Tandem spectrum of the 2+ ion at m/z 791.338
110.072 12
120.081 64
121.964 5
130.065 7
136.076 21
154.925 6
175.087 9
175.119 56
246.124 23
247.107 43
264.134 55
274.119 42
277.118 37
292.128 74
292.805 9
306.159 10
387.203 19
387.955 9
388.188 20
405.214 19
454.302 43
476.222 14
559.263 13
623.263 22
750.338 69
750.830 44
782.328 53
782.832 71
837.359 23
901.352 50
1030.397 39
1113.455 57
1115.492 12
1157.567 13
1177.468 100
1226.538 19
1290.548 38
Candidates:
* QYIFEYDM[+15.9949]WDR, 99%
Modified residues: oxidation on M8; Elemental formula: C73H96N16O22S; Theoretical neutral mass: 1580.6606 Da; Matched intensity: 68%; Bond coverage: 7 of 10; Protein: Teneurin-3 (TENM3, Q9P273); Location: 1878-1888; Taxon: Homo sapiens; Measured neutral mass: 1580.661 Da
Assigned peaks: immonium F = 120.081, immonium Y = 136.076, y1 = 175.119, a2 = 264.134, b2-H2O = 274.119, FE internal = 277.118, b2 = 292.128, b3-H2O = 387.203, b3-NH3 = 388.188, b3 = 405.214, y3 = 476.222, y4-CH4SO = 559.263, y4 = 623.263, p-H2O(2+) = 782.328, p-NH3(2+) = 782.832, y6-CH4SO = 837.359, y6 = 901.352, y7 = 1030.397, y8 = 1177.468, y9 = 1290.548

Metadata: The sample analysed here came from Homo sapiens. The protease here was trypsin. Ions fragmented via HCD.